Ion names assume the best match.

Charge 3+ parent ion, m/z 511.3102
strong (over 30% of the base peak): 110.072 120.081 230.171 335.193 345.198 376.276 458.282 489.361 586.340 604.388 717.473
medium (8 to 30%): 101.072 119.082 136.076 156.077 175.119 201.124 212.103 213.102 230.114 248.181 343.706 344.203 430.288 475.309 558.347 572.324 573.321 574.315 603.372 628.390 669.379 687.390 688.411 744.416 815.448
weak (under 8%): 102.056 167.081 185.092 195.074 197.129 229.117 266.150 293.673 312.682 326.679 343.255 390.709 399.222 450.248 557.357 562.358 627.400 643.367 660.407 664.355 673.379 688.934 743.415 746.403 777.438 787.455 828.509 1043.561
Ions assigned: Imm-Q = 101.07, internal LD-CO = 201.12, internal QT-H2O = 212.10, internal LD = 229.12, internal QT = 230.11, whole tag = 230.17, b1 = 345.20, y1 = 376.28, a2 = 430.29, b2 = 458.28, y2 = 489.36, a3 = 558.35, b3 = 586.34, y3 = 604.39, b4-H2O = 669.38, b4 = 687.39, y4 = 717.47, a5 = 787.46, b5 = 815.45, y5-NH3 = 828.51, b7 = 1043.56
Best candidate: (tmt)-DLQTQLDLK(tmt)
Estimated probability: 99%
Alternative assignments: none
Chemical formula: C62[13C]8H120N14[15N]2O21
Calculated monoisotopic mass: 1530.9023 Da
Precursor error: +4.2 ppm
Share of listed intensity explained: 56%
Taxon: Rattus norvegicus
Precursor neutral mass: 1530.909 Da

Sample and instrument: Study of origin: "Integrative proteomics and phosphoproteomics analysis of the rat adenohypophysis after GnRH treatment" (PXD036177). The sample analysed here came from Rattus norvegicus. Experimental condition: material: adenohypophysis; multiplexed conditions: negative control and GnRH (gonadorelin) treated. Proteins were subjected to digestion with trypsin. Mass spectrometer: Q Exactive HF. Fragmentation method: HCD.